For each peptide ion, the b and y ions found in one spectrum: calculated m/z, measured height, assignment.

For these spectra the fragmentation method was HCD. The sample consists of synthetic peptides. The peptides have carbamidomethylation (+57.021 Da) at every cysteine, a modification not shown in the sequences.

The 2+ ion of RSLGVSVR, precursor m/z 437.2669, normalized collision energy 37
m=175.119;h=100 "y1",
m=244.140;h=4 "b2",
m=257.161;h=14 "b5 2+",
m=274.187;h=7 "y2",
m=300.677;h=4 "b6 2+",
m=357.224;h=6 "b3",
m=361.219;h=8 "y3",
m=414.246;h=25 "b4",
m=460.288;h=5 "y4",
m=513.314;h=32 "b5",
m=517.309;h=33 "y5",
m=600.346;h=59 "b6",
m=630.393;h=35 "y6",
m=699.415;h=18 "b7",
m=717.425;h=64 "y7"

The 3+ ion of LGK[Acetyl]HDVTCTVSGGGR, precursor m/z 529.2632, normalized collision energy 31
m=175.119;h=3 "y1",
m=217.111;h=2 "y5 2+",
m=266.646;h=1 "y6 2+",
m=289.162;h=3 "y3",
m=297.156;h=2 "b5 2+",
m=341.218;h=2 "b3",
m=346.183;h=22 "y4",
m=346.690;h=2 "b6 2+",
m=397.214;h=9 "b7 2+",
m=433.215;h=100 "y5",
m=477.229;h=4 "b8 2+",
m=478.277;h=1 "b4",
m=527.753;h=4 "b9 2+",
m=532.284;h=27 "y6",
m=593.304;h=6 "b5",
m=633.331;h=19 "y7",
m=692.373;h=10 "b6",
m=736.849;h=2 "y14 2+",
m=793.420;h=13 "b7",
m=894.410;h=2 "y9",
m=953.451;h=4 "b8",
m=1054.499;h=6 "b9"

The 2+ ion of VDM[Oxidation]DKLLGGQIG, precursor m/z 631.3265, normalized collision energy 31
m=189.123;h=65 "y2",
m=215.103;h=19 "b2",
m=362.138;h=8 "b3",
m=431.225;h=7 "y5",
m=473.239;h=11 "b9 2+",
m=477.165;h=9 "b4",
m=537.268;h=57 "b10 2+",
m=593.810;h=8 "b11 2+",
m=605.260;h=12 "b5",
m=718.344;h=27 "b6",
m=831.428;h=50 "b7",
m=888.450;h=15 "b8",
m=900.515;h=11 "y9",
m=945.471;h=23 "b9",
m=1047.550;h=7 "y10",
m=1073.530;h=100 "b10",
m=1162.577;h=8 "y11"